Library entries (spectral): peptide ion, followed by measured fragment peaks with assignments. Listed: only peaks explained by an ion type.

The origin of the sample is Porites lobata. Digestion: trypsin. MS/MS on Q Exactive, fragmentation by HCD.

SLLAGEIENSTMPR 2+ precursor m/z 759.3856
129.066 (46) AG internal
157.134 (106) LA-CO internal
173.128 (565) a2
175.119 (150) y1
185.128 (146) LA internal
187.071 (51) GE internal
199.180 (43) LL-CO internal
201.123 (999) b2
202.082 (68) NS internal
215.139 (69) EI-CO internal
227.175 (50) LL internal
242.150 (82) LAG internal
243.134 (90) EI internal
258.108 (148) AGE internal
272.172 (539) y2
296.196 (77) b3-H2O
300.155 (193) GEI internal
314.207 (556) b3
367.233 (56) b4-H2O
371.192 (97) LAGE internal
385.245 (89) b4
403.212 (108) y3
424.255 (70) b5-H2O
504.260 (66) y4
553.297 (71) b6-H2O
571.309 (77) b6
591.291 (97) y5
705.335 (225) y6
834.376 (508) y7
947.460 (437) y8
1076.504 (145) y9
1116.499 (43) y10-NH3
1133.525 (677) y10
1204.562 (523) y11
1317.646 (110) y12
ID confidence: 99%

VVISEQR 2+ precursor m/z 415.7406
72.081 (930) imm(V)
84.045 (13) imm(E-H2O)
86.097 (999) imm(L/I)
101.071 (16) imm(Q)
102.055 (30) imm(E)
158.092 (33) y1-NH3
171.149 (923) a2
173.128 (79) IS-CO internal
175.119 (143) y1
183.113 (79) IS-H2O internal
185.165 (39) VI-CO internal
199.144 (390) b2
201.123 (117) IS internal
213.159 (12) VI internal
217.081 (12) SE internal
286.152 (24) y2-NH3
303.177 (122) y2
316.671 (13) y5++
432.220 (27) y3
519.252 (287) y4
614.326 (11) y5-H2O
632.336 (387) y5
731.407 (10) y6
ID confidence: 99%

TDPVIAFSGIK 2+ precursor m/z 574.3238
84.081 (65) imm(K-NH3)
86.097 (999) imm(L/I)
120.081 (332) imm(F)
129.102 (112) y1-H2O
130.086 (53) y1-NH3
147.113 (155) y1
189.087 (116) a2
217.082 (144) b2
310.212 (64) PVI internal
314.134 (42) b3
404.250 (41) y4
466.285 (243) y9++
551.320 (54) y5
622.356 (175) y6
735.440 (447) y7
834.508 (101) y8
931.558 (114) y9
ID confidence: 99%

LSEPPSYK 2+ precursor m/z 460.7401
70.066 (95) imm(P)
84.045 (27) imm(E-H2O)
84.081 (11) imm(K-NH3)
86.097 (999) imm(L/I)
102.055 (172) imm(E)
129.102 (46) y1-H2O
130.086 (32) y1-NH3
136.076 (14) imm(Y)
147.113 (55) y1
173.128 (209) a2
183.113 (158) b2-H2O
189.087 (13) SE-CO internal
199.072 (49) SE-H2O internal
201.123 (169) b2
217.082 (27) SE internal
296.160 (58) y5++
310.176 (23) y2
312.155 (57) b3-H2O
397.208 (30) y3
445.210 (22) PPSY internal
494.260 (81) y4
573.306 (26) y5-H2O
591.313 (354) y5
702.345 (35) y6-H2O
720.355 (58) y6
807.388 (97) y7
ID confidence: 99%

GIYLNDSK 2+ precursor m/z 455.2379
84.081 (123) imm(K-NH3)
86.097 (719) imm(L/I)
87.056 (36) imm(N)
129.102 (157) y1-H2O
130.086 (92) y1-NH3
136.076 (563) imm(Y)
143.118 (999) a2
147.113 (154) y1
171.113 (149) b2
216.134 (32) y2-H2O
230.077 (29) ND internal
234.145 (184) y2
249.159 (156) IY-CO internal
277.155 (59) IY internal
334.177 (29) b3
349.171 (44) y3
370.184 (39) y6++
445.206 (59) y4-H2O
446.228 (20) prec-H2O++
463.213 (148) y4
506.224 (23) YLND internal
576.298 (121) y5
739.362 (189) y6
ID confidence: 99%